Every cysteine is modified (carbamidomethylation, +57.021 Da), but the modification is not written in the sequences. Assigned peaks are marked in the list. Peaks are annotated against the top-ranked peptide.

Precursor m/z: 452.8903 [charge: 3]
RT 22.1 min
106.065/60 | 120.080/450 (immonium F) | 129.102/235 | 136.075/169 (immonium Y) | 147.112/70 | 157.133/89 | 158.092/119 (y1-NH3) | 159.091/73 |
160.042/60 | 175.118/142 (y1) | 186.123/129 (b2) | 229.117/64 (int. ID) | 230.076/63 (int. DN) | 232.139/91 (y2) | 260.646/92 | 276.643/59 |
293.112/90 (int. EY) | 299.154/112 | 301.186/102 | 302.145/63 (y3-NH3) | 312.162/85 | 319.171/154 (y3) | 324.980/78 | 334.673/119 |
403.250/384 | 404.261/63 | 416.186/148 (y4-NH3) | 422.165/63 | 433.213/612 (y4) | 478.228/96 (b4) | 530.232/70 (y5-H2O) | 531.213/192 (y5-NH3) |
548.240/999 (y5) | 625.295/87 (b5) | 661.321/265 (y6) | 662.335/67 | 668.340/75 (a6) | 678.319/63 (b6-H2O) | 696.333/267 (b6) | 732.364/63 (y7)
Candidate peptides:
* GKEYFAIDNSGR, probability 0.99
Chemical formula: C59H89N17O20; Precursor mass error: +1.5 ppm; Intensity explained: 71%; Backbone bonds with an ion: 9 of 11; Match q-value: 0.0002; Protein: Cadherin-5 (CDH5, P33151); Observed mass: 1355.649 Da; Order not shown by the fragments: G1-K2, E3-Y4

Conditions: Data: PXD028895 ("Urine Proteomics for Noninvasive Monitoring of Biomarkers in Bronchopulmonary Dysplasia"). The sample was prepared from Homo sapiens. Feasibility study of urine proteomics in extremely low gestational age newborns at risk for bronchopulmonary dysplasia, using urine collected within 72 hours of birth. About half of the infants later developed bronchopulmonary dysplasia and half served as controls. The sample: material: urine; time: within 72 hours of birth; extract: MStern Blotting tryptic digest. Proteins were cut into peptides with trypsin. The peptide ions were fragmented by HCD; the mass spectrometer was Q Exactive.